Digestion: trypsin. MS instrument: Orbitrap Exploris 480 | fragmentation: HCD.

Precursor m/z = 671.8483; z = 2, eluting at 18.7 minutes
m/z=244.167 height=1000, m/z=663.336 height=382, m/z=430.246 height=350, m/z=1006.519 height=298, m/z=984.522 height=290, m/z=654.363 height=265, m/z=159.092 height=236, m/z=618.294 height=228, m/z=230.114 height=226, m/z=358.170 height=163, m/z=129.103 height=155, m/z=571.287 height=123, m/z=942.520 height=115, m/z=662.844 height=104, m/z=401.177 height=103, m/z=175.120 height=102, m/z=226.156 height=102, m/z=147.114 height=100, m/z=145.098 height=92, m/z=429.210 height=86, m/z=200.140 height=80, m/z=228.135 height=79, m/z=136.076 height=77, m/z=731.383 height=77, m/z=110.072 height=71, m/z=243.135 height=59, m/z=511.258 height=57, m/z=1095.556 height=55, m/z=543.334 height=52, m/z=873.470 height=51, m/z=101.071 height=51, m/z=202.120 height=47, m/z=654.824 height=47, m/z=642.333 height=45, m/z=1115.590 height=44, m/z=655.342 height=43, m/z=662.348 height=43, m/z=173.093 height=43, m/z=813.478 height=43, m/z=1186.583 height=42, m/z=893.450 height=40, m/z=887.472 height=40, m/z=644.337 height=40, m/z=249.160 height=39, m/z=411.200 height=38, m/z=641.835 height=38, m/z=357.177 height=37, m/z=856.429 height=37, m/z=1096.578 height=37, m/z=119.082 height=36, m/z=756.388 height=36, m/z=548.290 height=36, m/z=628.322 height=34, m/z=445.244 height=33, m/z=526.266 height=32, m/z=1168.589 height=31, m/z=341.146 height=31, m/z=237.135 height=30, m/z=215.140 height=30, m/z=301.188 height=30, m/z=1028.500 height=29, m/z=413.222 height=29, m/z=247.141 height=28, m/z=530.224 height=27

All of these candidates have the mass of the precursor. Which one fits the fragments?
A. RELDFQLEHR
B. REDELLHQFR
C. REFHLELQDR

Result: B, REDELLHQFR. The matched b and y ions number 3 for A, 10 for B and 3 for C.

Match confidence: 99%
Labelled peaks:
- y1 +R, 175.120
- y6, 813.478
- y7 +E, 942.520
- y9 +ED, 1186.583
- b3 +RED, 401.177
- b4 +E, 530.224
- b6 +LL, 756.388
- b7 +H, 893.450
- b8 2+ +Q, 511.258
- b9 +F, 1168.589
- prec-H2O 2+, 662.844
- prec-NH3 2+, 663.336
- imm. Q, 101.071
- imm. H, 110.072